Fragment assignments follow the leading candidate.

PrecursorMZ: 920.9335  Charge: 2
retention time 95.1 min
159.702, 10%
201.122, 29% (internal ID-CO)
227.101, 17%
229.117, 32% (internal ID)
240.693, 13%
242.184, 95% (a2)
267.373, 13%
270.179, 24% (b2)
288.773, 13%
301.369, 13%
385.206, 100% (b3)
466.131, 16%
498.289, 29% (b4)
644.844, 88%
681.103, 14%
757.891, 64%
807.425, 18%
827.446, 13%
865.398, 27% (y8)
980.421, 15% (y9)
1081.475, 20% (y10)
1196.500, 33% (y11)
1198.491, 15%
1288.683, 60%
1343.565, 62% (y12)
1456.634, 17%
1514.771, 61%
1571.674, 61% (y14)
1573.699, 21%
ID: [Carbamidomethyl]-VIDIFDTDGNGEVDFK (0.30); or other (0.70)
Measured neutral mass: 1839.852 Da

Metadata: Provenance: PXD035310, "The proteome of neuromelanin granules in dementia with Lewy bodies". The sample comes from Homo sapiens. The peptides result from digestion with trypsin. MS/MS on Orbitrap Fusion Lumos, fragmentation by HCD.